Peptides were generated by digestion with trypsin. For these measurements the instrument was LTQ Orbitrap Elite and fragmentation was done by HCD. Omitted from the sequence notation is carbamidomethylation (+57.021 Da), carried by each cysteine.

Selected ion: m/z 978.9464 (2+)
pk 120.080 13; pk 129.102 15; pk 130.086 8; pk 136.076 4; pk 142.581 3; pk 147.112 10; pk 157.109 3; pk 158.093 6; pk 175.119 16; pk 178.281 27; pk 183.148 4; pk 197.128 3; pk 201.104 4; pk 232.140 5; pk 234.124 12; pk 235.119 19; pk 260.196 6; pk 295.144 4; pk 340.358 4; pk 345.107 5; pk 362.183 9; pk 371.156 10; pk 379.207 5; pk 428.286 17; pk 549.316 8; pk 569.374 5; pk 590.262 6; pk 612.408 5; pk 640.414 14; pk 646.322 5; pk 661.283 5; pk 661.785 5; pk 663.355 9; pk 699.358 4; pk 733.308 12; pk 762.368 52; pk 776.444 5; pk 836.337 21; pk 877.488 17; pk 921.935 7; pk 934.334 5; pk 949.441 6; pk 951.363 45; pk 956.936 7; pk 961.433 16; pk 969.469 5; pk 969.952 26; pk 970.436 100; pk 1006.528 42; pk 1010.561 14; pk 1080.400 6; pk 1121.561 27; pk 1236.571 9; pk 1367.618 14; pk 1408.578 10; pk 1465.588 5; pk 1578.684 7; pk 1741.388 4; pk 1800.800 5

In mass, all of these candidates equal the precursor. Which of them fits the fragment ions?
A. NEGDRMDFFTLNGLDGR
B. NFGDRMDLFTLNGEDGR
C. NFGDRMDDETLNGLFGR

NFGDRMDDETLNGLFGR (C).

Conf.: 99%
Peak annotations: 120.080 imm F, 157.109 y1-H2O, 158.093 y1-NH3, 175.119 y1, 232.140 y2, 234.124 a2, 362.183 y3-NH3, 379.207 y3, 549.316 y5, 590.262 b5, 646.322 y6-NH3, 663.355 y6, 733.308 b13(2+), 762.368 y13(2+), 776.444 y7, 836.337 b7, 877.488 y8, 921.935 y16(2+), 934.334 b8-NH3, 951.363 b8, 969.952 prec-H2O(2+), 970.436 prec-NH3(2+), 1006.528 y9, 1080.400 b9, 1121.561 y10, 1236.571 y11, 1367.618 y12, 1408.578 b12, 1465.588 b13, 1578.684 b14